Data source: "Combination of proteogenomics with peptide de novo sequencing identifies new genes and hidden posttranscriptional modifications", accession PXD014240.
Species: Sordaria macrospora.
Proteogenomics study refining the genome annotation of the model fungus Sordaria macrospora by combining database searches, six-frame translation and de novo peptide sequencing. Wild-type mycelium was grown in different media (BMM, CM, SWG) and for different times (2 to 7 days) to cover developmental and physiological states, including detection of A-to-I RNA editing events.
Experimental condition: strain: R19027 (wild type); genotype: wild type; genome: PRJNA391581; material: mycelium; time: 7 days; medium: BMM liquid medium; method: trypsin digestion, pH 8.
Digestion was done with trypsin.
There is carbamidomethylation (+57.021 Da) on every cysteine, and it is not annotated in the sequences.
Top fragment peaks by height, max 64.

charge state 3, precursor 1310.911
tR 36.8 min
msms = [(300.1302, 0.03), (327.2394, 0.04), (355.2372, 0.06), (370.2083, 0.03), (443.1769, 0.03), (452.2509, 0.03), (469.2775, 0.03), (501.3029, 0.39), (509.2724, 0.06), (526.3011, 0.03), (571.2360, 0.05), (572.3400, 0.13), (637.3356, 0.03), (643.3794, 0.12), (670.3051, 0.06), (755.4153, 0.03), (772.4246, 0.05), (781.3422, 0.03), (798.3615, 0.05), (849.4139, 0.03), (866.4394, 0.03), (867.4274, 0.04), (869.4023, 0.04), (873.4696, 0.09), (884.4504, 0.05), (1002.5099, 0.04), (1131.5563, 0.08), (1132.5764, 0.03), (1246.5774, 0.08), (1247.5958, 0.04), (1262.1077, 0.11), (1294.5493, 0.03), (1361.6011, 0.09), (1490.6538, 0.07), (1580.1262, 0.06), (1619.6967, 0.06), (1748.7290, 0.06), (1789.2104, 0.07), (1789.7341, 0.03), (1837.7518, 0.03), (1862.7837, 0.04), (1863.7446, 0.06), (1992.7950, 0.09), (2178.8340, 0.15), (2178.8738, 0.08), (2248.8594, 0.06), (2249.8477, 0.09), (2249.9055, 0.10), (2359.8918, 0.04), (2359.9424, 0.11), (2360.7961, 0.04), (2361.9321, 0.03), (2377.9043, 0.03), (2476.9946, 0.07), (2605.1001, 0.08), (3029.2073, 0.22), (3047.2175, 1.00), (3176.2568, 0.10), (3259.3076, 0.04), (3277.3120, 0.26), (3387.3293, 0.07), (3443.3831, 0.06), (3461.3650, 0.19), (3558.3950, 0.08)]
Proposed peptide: AAIVNGQTEPTEDQVQAGEEDEEEDDEETEAAPKEK [0.99]
Modifications: none; Molecular formula: C159H248N42O74; Calculated monoisotopic mass: 3929.6934 Da; Matched intensity: 76%; Bond coverage: 24 of 35; Protein: Nucleosome assembly protein (SMACR_04506, A0A8S9A309); Position in protein: 233-268; Taxon: Sordaria macrospora; Order not shown by the fragments: A1-V4, P10-D13, V15-Q16, G18-E19, P33-K36
Ions assigned: y4 (501.3029), y5 +A (572.3400), y6 +A (643.3794), y7 +E (772.4246), y8 +T (873.4696), y9 +E (1002.5099), y10 +E (1131.5563), y11 +D (1246.5774), y12 +D (1361.6011), y13 +E (1490.6538), y14 +E (1619.6967), y15 +E (1748.7290), y16 +D (1863.7446), y17 +E (1992.7950), y19 +GE (2178.8738), y20 +A (2249.9055), y22 +VQ (2476.9946), y23 +Q (2605.1001), y27 (3047.2175), y28 +E (3176.2568), y29 +T (3277.3120), b4 (355.2372), b5 +N (469.2775), b6 +G (526.3011), b8 +QT (755.4153), b9 +E (884.4504), y21-H2O (2359.9424), y23-NH3(2+) (1294.5493), y27-H2O (3029.2073), y28-NH3(2+) (1580.1262), y29-H2O (3259.3076), b5-NH3 (452.2509), b6-NH3 (509.2724), b7-NH3 (637.3356), b9-H2O (866.4394), b9-NH3 (867.4274), a4 (327.2394), int. NGQ (300.1302), int. PTED (443.1769), int. PTEDQ (571.2360), int. PTEDQV (670.3051)